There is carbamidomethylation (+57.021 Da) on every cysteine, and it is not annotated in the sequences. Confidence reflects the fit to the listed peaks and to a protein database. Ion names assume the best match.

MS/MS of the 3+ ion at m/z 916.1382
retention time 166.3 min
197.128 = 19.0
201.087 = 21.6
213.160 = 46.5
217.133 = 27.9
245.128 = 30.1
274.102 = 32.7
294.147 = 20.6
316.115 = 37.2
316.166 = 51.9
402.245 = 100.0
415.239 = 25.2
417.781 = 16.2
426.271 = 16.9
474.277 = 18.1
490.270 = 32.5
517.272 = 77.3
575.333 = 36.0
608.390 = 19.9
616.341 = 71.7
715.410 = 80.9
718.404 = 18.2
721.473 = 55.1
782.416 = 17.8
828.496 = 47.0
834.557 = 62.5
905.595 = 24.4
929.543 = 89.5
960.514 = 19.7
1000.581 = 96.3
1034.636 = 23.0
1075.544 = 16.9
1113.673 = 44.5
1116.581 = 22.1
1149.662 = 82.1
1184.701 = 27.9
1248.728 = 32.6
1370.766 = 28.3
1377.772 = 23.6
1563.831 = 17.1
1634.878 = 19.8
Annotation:
b2 213.160
y4 490.270
y2 294.147
y9 960.514
y4-CH4SO 426.271
y10 1075.544
Plausible peptides:
1. LVGDTPFAVMLADDLLDGGKDLPVM[Oxidation]K [60%]

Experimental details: Sample origin: Cupriavidus metallidurans CH34. Conditions of this sample: medium: Tris-buffered mineral salt medium with sodium gluconate. enzyme=trypsin. Mass spectrometer Orbitrap Exploris 480, fragmentation HCD.